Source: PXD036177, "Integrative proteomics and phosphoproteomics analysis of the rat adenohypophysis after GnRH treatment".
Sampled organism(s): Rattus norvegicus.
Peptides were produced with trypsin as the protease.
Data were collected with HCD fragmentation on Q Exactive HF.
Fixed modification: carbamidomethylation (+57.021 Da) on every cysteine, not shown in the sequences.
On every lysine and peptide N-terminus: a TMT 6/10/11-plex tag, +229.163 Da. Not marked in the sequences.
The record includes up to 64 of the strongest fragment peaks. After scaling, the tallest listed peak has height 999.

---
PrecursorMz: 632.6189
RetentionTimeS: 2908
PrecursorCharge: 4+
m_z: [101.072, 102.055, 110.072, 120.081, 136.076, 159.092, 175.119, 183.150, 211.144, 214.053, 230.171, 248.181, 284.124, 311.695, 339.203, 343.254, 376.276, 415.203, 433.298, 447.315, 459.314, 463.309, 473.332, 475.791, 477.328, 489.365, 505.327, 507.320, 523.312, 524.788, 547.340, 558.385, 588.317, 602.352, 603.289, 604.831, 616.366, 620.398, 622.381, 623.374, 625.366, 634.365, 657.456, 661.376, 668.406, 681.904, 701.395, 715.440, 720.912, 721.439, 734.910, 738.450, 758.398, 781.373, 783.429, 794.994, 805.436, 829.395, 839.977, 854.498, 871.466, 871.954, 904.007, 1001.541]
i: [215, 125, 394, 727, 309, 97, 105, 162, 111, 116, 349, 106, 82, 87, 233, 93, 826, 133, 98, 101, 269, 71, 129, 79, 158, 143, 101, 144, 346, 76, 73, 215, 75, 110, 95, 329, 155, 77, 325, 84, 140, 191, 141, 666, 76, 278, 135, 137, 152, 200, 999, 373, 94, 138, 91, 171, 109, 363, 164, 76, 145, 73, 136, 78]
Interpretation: TFKDEELFPLQVVM[Oxidation]K
P(correct): 99%
Could also be: -
Modified residues: oxidation on M14
Theoretical neutral mass: 2526.4376 Da
Precursor error: +3.5 ppm
Explained intensity: 49%
Bond coverage: 10 of 14
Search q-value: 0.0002
Order taken from the database: T1-D4
Ions assigned:
m/z 734.910: b_8(2+)
m/z 376.276: y_1
m/z 120.081: imm(F)
m/z 661.376: b_7(2+)
m/z 230.171: whole tag
m/z 523.312: y_2
m/z 604.831: b_6(2+)
m/z 622.381: y_3
m/z 459.314: y_2-CH4SO
m/z 339.203: int(PLQ)
m/z 558.385: y_3-CH4SO
m/z 101.072: imm(Q)
m/z 839.977: b_10(2+)
m/z 904.007: b_11(2+)
m/z 102.055: imm(E)
m/z 783.429: b_9(2+)
m/z 311.695: y_3(2+)
m/z 475.791: b_4(2+)